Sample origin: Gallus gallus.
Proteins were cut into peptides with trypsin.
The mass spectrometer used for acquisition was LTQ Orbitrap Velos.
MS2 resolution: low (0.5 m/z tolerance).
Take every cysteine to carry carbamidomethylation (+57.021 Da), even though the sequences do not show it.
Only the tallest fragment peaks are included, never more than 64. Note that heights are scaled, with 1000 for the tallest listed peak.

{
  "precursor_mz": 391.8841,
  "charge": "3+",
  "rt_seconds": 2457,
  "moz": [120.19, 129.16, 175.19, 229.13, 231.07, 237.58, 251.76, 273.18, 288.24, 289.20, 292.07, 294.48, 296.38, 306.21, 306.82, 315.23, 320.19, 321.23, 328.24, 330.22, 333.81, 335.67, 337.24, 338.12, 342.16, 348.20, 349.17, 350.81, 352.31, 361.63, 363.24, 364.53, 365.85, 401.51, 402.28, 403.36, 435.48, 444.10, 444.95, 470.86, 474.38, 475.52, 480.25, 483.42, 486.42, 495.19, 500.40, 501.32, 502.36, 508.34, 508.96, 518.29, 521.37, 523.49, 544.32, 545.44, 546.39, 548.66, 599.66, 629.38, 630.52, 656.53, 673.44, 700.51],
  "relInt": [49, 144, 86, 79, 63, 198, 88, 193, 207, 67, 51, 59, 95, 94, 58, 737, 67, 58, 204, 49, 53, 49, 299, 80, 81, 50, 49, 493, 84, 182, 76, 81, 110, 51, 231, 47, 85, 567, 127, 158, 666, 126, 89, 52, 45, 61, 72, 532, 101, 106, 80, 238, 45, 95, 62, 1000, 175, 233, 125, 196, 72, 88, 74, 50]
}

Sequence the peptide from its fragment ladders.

The precursor ion (m/z 391.8841, charge 3+) has a neutral mass of 1172.630 Da.

y series from the C-terminal end, starting value H2O + H+ (19.018):
y1 175.19: +156.17 = R
y2 288.24: +113.05 = L/I
y3 474.38: +186.14 = W
y4 545.44: +71.06 = A
y5 673.44: +128.00 = K/Q
Gap between the last y ion and the whole peptide (MH+): 500.20 = an unassigned stretch

b ions, from the N-terminus, starting at a proton (1.007):
b? 402.28: +401.27 = an unassigned stretch
b? 501.32: +99.04 = V
b? 629.38: +128.06 = K/Q
b? 700.51: +71.13 = A
From the last b ion up to MH+ less water: 455.12 = an unassigned stretch

Putting the steps together: [gap 401.27]V(K/Q)AWLR. This is not a full sequence. L = Leu or Ile.

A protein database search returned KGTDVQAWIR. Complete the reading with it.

Gap 401.27 -> KGTD (401.191)
Whole peptide: calculated 1172.630 Da, measured 1172.630.

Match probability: 0.99
What each peak is:
| m/z | ion |
|---|---|
| 545.44 | y4 |
| 315.23 | b6^2 |
| 474.38 | y3 |
| 444.10 | b8^2 or y7^2 |
| 501.32 | b5 |
| 350.81 | b7^2 |
| 337.24 | y5^2 |
| 402.28 | b4 |
| 288.24 | y2 |
| 629.38 | b6 |
| 273.18 | y4^2 |
| 546.39 | y4 iso1 |
| 475.52 | y3 iso1 |
| 502.36 | b5 iso1 |
| 523.49 | y9^2 |
| 306.21 | b6-H2O^2 |
| 175.19 | y1 |
| 673.44 | y5 |
| 630.52 | b6 iso1 |
| 500.40 | b9^2 |
| 700.51 | b7 |
| 403.36 | b4 iso1 |